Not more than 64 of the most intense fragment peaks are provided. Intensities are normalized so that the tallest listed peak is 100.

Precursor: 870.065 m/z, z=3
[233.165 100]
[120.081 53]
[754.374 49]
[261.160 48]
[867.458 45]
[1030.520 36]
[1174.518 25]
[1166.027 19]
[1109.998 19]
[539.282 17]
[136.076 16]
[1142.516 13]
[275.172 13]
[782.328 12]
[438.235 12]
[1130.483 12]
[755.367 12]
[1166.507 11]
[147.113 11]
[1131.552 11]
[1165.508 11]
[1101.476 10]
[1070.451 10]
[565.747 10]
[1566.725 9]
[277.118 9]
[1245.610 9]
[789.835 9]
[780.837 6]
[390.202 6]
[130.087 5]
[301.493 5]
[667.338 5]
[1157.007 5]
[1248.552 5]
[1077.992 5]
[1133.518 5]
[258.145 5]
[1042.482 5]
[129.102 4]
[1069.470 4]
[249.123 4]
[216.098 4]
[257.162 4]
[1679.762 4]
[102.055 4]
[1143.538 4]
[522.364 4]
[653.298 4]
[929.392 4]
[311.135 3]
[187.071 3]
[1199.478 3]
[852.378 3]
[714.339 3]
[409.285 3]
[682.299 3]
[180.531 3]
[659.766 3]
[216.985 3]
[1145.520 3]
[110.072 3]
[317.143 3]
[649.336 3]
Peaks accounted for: y1 at 147.113; y2 at 275.172; y3 at 438.235; y4 at 539.282; y5 at 667.338; y6 at 754.374; y7 at 867.458; y8 at 1030.520; y10 at 1245.610; y13 at 1566.725; y19^2+ at 1109.998; y20^2+ at 1174.518; b2 at 261.160; b3 at 390.202; b8 at 929.392; b9 at 1042.482; b12^2+ at 682.299; b14^2+ at 789.835; y1-18 at 129.102; y1-17 at 130.087; y2-18 at 257.162; y2-17 at 258.145; y5-18 at 649.336; y19-64^2+ at 1077.992; y19-17^2+ at 1101.476; y20-64^2+ at 1142.516; y20-18^2+ at 1165.508; b14-18^2+ at 780.837; a2 at 233.165; int(EG) at 187.071; int(NT) at 216.098; int(FE-28) at 249.123; int(FE) at 277.118; int(SQT) at 317.143; immonium E at 102.055; immonium H at 110.072; immonium F at 120.081; immonium Y at 136.076
Best hit: LFEGESEHLSSM(ox)NTYLSQTYQK
Confidence in the match: confident, 99%
Mods: oxidation on M12 | Molecular formula: C113H170N28O41S | Species: Gallus gallus

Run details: Sample details: organism: Gallus gallus; fraction: high-pH fraction 7. The protein sample was treated with trypsin for digestion. The mass spectrometer used was Q Exactive, with HCD as the fragmentation method.